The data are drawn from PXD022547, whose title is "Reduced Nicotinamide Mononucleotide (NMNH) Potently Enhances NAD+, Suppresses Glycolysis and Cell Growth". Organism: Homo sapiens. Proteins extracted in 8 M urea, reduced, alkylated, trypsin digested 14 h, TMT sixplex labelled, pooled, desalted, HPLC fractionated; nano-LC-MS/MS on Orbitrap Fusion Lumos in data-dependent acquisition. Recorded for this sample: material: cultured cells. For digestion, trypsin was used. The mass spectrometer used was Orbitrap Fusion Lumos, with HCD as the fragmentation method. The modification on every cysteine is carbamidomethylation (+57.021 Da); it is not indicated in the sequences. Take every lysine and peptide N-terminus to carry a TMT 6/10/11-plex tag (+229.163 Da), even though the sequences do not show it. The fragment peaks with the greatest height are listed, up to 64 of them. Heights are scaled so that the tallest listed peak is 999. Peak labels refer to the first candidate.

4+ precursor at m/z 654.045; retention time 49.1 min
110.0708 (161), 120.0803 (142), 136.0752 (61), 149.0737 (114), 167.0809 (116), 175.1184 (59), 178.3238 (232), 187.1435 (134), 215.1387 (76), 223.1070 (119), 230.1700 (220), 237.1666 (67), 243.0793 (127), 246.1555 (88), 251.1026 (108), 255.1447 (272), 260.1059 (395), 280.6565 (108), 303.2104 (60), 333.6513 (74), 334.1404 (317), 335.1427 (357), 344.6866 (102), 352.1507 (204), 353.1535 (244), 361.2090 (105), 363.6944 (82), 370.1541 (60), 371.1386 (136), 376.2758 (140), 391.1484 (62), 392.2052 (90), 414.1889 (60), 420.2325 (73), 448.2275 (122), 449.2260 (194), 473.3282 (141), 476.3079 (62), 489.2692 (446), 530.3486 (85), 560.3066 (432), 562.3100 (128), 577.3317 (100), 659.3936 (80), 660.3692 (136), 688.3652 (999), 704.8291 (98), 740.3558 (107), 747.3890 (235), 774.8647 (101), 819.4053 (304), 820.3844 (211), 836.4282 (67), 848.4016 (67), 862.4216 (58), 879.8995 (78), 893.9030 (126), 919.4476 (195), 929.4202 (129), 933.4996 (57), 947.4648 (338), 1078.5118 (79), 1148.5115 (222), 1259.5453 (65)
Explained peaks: y2 = 255.14; y3 = 392.21; y4 = 449.23; y5 = 562.31; y8 = 747.39; y9 = 862.42; y10 = 919.45; y13 = 1148.51; b1 = 361.21; b2 = 489.27; b3 = 560.31; b4 = 688.37; b5 = 819.41; b6 = 947.46; b7 = 1078.51; y14-NH3 = 1259.55; a4 = 660.37; internal QM = 260.11; internal MQM = 391.15; imm. H = 110.07; intact tag = 230.17
Putative peptide: MQAQMQMQMQGGDGDGGALGHHV (99%)
Mods: only the fixed ones | Calculated mass: 2612.1555 Da | Explained intensity: 50% | Cleavages seen: 15 of 22 | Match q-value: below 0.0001 | Protein match: Septin-2 (SEPTIN2, Q15019) | Location: 339-361 | Organism: Homo sapiens | Precursor neutral mass: 2612.151 Da